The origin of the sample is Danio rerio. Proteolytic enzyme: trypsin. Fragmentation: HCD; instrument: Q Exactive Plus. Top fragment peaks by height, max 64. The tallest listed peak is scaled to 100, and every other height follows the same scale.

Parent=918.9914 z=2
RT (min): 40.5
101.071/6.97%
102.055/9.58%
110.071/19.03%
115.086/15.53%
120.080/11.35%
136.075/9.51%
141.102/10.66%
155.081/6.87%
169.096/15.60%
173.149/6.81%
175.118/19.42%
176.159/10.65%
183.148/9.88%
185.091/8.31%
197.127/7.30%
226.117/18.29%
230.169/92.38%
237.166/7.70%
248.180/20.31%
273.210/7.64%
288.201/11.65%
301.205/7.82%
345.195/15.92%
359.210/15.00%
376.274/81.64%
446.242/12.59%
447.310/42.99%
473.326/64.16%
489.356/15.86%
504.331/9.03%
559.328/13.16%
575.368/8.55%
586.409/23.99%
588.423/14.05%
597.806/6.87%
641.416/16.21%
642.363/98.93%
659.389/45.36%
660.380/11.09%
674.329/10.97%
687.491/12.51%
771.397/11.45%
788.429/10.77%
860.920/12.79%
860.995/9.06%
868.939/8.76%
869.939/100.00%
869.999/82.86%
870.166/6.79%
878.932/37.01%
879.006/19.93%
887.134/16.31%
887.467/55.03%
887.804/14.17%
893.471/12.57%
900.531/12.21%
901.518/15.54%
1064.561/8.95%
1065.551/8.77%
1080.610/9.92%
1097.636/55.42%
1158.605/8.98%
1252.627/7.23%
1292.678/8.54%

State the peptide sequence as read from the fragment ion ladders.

The neutral mass calculated from the precursor m/z 918.9914 and charge 2+ is 1835.968 Da.

y ladder, read from the C-terminal end, beginning with water plus a proton (19.018):
y1 376.274: +357.256 = K(+229.16)
y2 447.310: +71.036 = A
y4 659.389: +212.079 = maybe D + P; order not shown
y5 788.429: +129.040 = E
y6 901.518: +113.089 = L/I
y8 1097.636: +196.118 = maybe P + V; order not shown
From the end of the y ladder to the whole peptide (MH+): 739.34 = unidentified residues

The b series is read from the N-terminus and starts from a proton (1.007):
b1 359.210: +358.203 = E with the terminal +229.16
b2 446.242: +87.032 = S
b3 559.328: +113.086 = L/I

Between the cleavages of b 559.328 and y 1097.636, by the precursor mass: 181.02 = T(+79.97)

The steps fix (tmt)-ESLT(ph){196.118}LE{212.079}AK(tmt), where a mass stands for residues that they leave open. Mass does not tell L from I, so L stands for either.

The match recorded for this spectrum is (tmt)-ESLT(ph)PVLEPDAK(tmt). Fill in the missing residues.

The gap of 196.118 is PV, calculated 196.121.
The gap of 212.079 is PD, calculated 212.080.
Total: 1835.969 Da calculated, 1835.968 Da from the precursor.

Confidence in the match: 99%
Interpreted peaks: 376.27 -> y1, 447.31 -> y2, 659.39 -> y4, 788.43 -> y5, 901.52 -> y6, 1097.64 -> y8, 359.21 -> b1, 446.24 -> b2, 559.33 -> b3, 771.40 -> y5-NH3, 642.36 -> b4-H3PO4, 1080.61 -> b8-H3PO4, 1292.68 -> b10-H3PO4, 870.00 -> parent-H3PO4^2, 102.06 -> imm E, 230.17 -> cleaved tag